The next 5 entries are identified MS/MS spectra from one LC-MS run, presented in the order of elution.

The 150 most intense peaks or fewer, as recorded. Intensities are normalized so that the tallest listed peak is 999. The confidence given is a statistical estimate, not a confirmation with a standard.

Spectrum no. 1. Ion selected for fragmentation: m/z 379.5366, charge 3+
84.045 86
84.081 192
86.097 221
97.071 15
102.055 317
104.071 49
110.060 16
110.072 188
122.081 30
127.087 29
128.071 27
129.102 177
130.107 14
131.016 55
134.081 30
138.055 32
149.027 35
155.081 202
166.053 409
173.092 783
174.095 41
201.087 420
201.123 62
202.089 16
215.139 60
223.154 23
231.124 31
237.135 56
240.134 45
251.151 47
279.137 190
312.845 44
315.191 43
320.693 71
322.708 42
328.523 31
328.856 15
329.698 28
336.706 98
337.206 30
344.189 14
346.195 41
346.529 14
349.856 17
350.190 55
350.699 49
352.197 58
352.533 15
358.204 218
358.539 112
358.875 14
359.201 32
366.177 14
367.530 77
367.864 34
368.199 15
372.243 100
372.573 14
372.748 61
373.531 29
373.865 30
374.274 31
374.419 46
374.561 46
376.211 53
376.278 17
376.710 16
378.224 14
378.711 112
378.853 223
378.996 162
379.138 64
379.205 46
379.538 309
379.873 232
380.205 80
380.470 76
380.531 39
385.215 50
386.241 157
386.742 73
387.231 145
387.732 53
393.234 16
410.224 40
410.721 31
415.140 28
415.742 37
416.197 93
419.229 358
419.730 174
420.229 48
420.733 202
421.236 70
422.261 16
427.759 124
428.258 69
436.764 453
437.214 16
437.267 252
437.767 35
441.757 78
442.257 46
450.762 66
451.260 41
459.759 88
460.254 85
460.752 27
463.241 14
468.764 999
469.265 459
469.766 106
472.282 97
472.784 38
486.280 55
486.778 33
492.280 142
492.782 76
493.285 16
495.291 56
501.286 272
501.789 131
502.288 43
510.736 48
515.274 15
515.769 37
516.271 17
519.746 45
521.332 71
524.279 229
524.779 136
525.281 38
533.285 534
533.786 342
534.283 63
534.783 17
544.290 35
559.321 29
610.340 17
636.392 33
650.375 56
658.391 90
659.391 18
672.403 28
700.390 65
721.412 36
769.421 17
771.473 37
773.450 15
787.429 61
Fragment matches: 166.053 (y1); 279.137 (y2); 416.197 (y3); 544.290 (y4); 700.390 (y5); 350.699 (y5++); 419.229 (y6++); 468.764 (y7++); 312.845 (y7+++); 533.285 (y8++); 201.087 (b2); 437.214 (b4); 721.412 (b6); 486.280 (b8++); 215.139 (y2-CH4SO); 352.197 (y3-CH4SO); 636.392 (y5-CH4SO); 773.450 (y6-CH4SO); 387.231 (y6-CH4SO++); 436.764 (y7-CH4SO++); 460.254 (y7-NH3++); 501.286 (y8-CH4SO++); 524.279 (y8-H2O++); 420.733 (b7-H2O++); 173.092 (a2); 358.204 (precursor-CH4SO+++); 373.531 (precursor-H2O+++); 373.865 (precursor-NH3+++); 379.538 (precursor+++); 223.154 (int(HI-CO)); 237.135 (int(VH)); 251.151 (int(HI)); 366.177 (int(EVH)); 393.234 (int(VHR)); 422.261 (int(HRK)); 521.332 (int(VHRK)); 559.321 (int(HRKH)); 84.045 (E-H2O immonium); 84.081 (K-NH3 immonium); 86.097 (L/I immonium); 102.055 (E immonium); 110.072 (H immonium); 174.095 (a2 M+1); 202.089 (b2 M+1); 358.539 (precursor-CH4SO+++ M+1); 358.875 (precursor-CH4SO+++ M+2); 379.873 (precursor+++ M+1); 380.205 (precursor+++ M+2); 387.732 (y6-CH4SO++ M+1); 419.730 (y6++ M+1); 420.229 (y6++ M+2); 421.236 (b7-H2O++ M+1); 437.267 (y7-CH4SO++ M+1); 437.767 (y7-CH4SO++ M+2); 460.752 (y7-NH3++ M+1); 469.265 (y7++ M+1); 469.766 (y7++ M+2); 486.778 (b8++ M+1); 501.789 (y8-CH4SO++ M+1); 502.288 (y8-CH4SO++ M+2); 524.779 (y8-H2O++ M+1); 525.281 (y8-H2O++ M+2); 533.786 (y8++ M+1); 534.283 (y8++ M+2); 534.783 (y8++ M+3)
Top candidate: AEVHRKHIM[+15.9949]
Probability: 0.99
Monoisotopic mass: 1135.5920 Da
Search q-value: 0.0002
Taxon: Homo sapiens

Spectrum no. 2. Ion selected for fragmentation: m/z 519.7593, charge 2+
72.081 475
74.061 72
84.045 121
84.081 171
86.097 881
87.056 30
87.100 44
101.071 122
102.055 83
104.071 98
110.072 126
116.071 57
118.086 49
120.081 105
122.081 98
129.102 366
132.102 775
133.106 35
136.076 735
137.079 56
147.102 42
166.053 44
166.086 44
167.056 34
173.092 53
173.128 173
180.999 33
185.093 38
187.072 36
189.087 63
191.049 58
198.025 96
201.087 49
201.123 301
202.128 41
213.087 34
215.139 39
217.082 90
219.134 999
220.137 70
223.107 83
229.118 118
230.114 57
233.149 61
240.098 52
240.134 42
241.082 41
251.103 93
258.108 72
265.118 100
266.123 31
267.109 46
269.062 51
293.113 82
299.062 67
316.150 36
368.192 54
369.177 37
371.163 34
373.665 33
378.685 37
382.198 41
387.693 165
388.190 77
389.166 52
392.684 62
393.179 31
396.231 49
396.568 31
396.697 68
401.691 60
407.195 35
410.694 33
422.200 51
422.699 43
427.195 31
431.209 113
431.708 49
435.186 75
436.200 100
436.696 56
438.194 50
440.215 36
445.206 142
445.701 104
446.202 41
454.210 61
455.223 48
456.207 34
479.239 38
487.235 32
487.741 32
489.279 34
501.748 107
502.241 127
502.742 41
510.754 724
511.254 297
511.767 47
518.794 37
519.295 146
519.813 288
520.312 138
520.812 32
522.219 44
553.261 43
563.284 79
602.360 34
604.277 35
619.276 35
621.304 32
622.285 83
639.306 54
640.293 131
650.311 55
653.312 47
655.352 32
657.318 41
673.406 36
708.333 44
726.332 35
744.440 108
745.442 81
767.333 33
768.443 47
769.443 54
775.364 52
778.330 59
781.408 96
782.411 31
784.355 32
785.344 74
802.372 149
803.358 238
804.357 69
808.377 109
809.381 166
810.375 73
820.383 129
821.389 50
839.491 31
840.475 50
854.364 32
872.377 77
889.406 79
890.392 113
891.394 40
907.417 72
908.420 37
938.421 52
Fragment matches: 132.102 (y1); 219.134 (y2); 382.198 (y3); 653.312 (y6); 781.408 (y7); 258.108 (b2); 657.318 (b6); 820.383 (b7); 410.694 (b7++); 907.417 (b8); 454.210 (b8++); 201.123 (y2-H2O); 240.098 (b2-H2O); 241.082 (b2-NH3); 368.192 (b3-H2O); 369.177 (b3-NH3); 553.261 (b5-NH3); 639.306 (b6-H2O); 640.293 (b6-NH3); 802.372 (b7-H2O); 803.358 (b7-NH3); 401.691 (b7-H2O++); 889.406 (b8-H2O); 890.392 (b8-NH3); 445.206 (b8-H2O++); 445.701 (b8-NH3++); 101.071 (a1); 230.114 (a2); 510.754 (precursor-H2O++); 185.093 (int(PS)); 223.107 (int(SY-CO)); 251.103 (int(SY)); 435.186 (int(PSSY)); 522.219 (int(PSSYS)); 84.045 (E-H2O immonium); 84.081 (K-NH3 immonium); 86.097 (L/I immonium); 102.055 (E immonium); 136.076 (Y immonium); 87.100 (L/I immonium M+1); 133.106 (y1 M+1); 137.079 (Y immonium M+1); 202.128 (y2-H2O M+1); 220.137 (y2 M+1); 446.202 (b8-NH3++ M+1); 511.254 (precursor-H2O++ M+1); 782.411 (y7 M+1); 804.357 (b7-NH3 M+1); 821.389 (b7 M+1); 891.394 (b8-NH3 M+1); 908.420 (b8 M+1)
Top candidate: QEKPSSYSL
Probability: 0.99
Monoisotopic mass: 1037.5029 Da
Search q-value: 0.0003
Taxon: Homo sapiens

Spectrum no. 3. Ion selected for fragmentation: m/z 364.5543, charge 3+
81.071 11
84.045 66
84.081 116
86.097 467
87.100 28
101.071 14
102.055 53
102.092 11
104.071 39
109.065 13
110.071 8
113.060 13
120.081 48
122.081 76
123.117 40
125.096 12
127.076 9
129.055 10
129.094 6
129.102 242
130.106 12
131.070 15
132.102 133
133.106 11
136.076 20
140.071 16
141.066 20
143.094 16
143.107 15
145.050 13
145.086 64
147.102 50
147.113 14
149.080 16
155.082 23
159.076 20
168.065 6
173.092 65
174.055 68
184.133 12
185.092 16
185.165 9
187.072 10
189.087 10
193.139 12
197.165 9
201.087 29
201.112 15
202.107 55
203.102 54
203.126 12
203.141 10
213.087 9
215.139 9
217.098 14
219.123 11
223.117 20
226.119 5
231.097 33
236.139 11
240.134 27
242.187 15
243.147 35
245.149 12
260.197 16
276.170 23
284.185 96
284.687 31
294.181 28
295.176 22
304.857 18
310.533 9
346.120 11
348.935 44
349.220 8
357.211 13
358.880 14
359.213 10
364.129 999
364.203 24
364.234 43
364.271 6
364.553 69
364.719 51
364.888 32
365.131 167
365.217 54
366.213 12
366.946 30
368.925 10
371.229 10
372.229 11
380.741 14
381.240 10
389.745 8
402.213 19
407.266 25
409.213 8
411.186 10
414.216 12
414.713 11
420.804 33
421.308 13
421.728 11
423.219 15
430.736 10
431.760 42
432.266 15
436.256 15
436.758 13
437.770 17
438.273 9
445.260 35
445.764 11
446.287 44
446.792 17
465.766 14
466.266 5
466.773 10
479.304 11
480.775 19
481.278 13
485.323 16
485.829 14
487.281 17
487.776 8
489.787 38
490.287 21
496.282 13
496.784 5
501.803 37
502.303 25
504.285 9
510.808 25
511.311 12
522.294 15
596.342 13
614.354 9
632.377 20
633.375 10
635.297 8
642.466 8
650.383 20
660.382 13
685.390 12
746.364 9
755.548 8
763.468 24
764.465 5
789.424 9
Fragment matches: 132.102 (y1); 260.197 (y2); 407.266 (y3); 522.294 (y4); 650.383 (y5); 763.468 (y6); 446.287 (y7++); 510.808 (y8++); 201.087 (b2); 685.390 (b6); 480.775 (b8++); 242.187 (y2-H2O); 504.285 (y4-H2O); 632.377 (y5-H2O); 437.770 (y7-NH3++); 501.803 (y8-H2O++); 173.092 (a2); 358.880 (precursor-NH3+++); 364.553 (precursor+++); 357.211 (int(LKD)); 371.229 (int(EKL)); 84.045 (E-H2O immonium); 84.081 (K-NH3 immonium); 86.097 (L/I immonium); 102.055 (E immonium); 120.081 (F immonium); 87.100 (L/I immonium M+1); 133.106 (y1 M+1); 359.213 (precursor-NH3+++ M+1); 364.888 (precursor+++ M+1); 438.273 (y7-NH3++ M+1); 446.792 (y7++ M+1); 481.278 (b8++ M+1); 502.303 (y8-H2O++ M+1); 511.311 (y8++ M+1); 633.375 (y5-H2O M+1); 764.465 (y6 M+1)
Top candidate: AEKLKDFKI
Probability: 0.99
Monoisotopic mass: 1090.6386 Da
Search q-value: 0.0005
Taxon: Homo sapiens

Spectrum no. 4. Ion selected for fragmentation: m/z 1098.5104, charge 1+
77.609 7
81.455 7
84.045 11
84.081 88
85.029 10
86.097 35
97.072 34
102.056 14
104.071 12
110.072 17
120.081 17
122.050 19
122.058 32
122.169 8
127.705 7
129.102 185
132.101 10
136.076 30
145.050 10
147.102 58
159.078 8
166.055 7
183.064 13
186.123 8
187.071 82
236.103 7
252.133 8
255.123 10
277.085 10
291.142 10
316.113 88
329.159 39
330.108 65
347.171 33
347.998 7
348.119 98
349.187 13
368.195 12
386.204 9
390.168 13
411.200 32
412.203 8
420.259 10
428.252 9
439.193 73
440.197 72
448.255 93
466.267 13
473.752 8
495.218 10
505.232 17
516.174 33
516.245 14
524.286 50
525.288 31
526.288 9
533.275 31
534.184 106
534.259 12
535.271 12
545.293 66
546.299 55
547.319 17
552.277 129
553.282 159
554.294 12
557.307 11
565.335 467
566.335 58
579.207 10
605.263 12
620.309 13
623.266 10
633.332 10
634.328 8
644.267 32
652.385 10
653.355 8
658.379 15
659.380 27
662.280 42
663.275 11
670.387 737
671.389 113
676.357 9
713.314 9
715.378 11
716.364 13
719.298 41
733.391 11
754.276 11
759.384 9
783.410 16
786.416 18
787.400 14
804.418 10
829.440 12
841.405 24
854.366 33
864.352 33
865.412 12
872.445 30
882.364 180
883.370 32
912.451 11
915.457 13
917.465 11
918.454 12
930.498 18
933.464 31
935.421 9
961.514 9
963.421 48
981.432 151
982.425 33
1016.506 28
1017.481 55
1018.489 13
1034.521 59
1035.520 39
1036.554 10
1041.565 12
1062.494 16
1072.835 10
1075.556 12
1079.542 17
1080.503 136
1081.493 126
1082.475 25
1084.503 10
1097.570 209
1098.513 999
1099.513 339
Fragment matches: 166.055 (y1); 713.314 (y6); 841.405 (y7); 386.204 (b3); 533.275 (b4); 620.309 (b5); 733.391 (b6); 804.418 (b7); 933.464 (b8); 277.085 (y2-H2O); 516.245 (b4-NH3); 715.378 (b6-H2O); 716.364 (b6-NH3); 786.416 (b7-H2O); 787.400 (b7-NH3); 915.457 (b8-H2O); 1034.521 (precursor-CH4SO); 1080.503 (precursor-H2O); 1098.513 (precursor); 84.045 (E-H2O immonium); 84.081 (K-NH3 immonium); 86.097 (L/I immonium); 102.056 (E immonium); 120.081 (F immonium); 1035.520 (precursor-CH4SO M+1); 1099.513 (precursor M+1)
Top candidate: QEKFSLAEM[+15.9949]
Probability: 0.90
Monoisotopic mass: 1097.5063 Da
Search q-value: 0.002
Taxon: Homo sapiens

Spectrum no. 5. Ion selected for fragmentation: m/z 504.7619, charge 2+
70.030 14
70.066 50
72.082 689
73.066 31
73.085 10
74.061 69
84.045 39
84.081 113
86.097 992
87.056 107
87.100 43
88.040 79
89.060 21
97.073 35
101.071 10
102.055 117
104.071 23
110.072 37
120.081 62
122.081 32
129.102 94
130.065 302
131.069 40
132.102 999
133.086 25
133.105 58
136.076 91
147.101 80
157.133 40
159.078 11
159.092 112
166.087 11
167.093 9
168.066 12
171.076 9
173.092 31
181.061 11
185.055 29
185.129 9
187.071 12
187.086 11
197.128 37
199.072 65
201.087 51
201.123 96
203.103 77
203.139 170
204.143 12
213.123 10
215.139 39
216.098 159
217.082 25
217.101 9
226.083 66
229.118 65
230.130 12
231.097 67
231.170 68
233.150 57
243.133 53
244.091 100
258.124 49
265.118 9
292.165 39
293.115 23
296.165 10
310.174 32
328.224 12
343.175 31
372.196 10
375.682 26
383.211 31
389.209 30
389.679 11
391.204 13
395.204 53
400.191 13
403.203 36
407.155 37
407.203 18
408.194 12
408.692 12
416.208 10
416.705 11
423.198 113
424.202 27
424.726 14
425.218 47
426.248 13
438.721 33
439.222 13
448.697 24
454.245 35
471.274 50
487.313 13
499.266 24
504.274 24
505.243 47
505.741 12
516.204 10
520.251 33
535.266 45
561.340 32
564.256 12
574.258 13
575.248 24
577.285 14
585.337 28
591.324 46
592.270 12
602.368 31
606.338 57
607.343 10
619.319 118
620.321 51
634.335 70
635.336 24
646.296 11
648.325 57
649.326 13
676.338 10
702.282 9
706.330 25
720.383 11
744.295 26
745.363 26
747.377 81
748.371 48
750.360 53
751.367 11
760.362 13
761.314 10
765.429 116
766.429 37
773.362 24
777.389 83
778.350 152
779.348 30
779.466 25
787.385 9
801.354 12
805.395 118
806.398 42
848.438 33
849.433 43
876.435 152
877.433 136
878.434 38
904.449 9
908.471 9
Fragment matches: 132.102 (y1); 231.170 (y2); 602.368 (y5); 765.429 (y6); 383.211 (y6++); 244.091 (b2); 407.155 (b3); 592.270 (b5); 778.350 (b6); 389.679 (b6++); 585.337 (y5-NH3); 226.083 (b2-H2O); 574.258 (b5-H2O); 575.248 (b5-NH3); 761.314 (b6-NH3); 87.056 (a1); 216.098 (a2); 750.360 (a6); 265.118 (int(EY-CO)); 292.165 (int(YK)); 293.115 (int(EY)); 343.175 (int(GWV)); 471.274 (int(KGWV)); 535.266 (int(YKGW)); 72.082 (V immonium); 84.045 (E-H2O immonium); 84.081 (K-NH3 immonium); 86.097 (L/I immonium); 102.055 (E immonium); 136.076 (Y immonium); 159.092 (W immonium); 73.085 (V immonium M+1); 87.100 (L/I immonium M+1); 133.105 (y1 M+1); 217.101 (a2 M+1); 751.367 (a6 M+1); 766.429 (y6 M+1); 779.348 (b6 M+1)
Top candidate: NEYKGWVL
Probability: 0.98
Monoisotopic mass: 1007.5076 Da
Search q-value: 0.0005
Taxon: Homo sapiens
Probably mixed in: VEGHPVWAL (2+), giving 203.139 (y2); 229.118 (b2); 423.198 (b4); 520.251 (b5); 619.319 (b6); 805.395 (b7); 876.435 (b8)

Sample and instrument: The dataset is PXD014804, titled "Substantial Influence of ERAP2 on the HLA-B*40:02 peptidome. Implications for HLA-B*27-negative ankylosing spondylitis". The sample comes from Homo sapiens. Experimental condition: strain: HMy2.C1R transfected with HLA-B*40:02; material: B lymphoblastoid cells; extract: HLA class I-bound peptides (W6/32 immunoaffinity, acid elution). Protease treatment was omitted before the peptides were measured. Fragmentation by HCD; spectra measured on Q Exactive.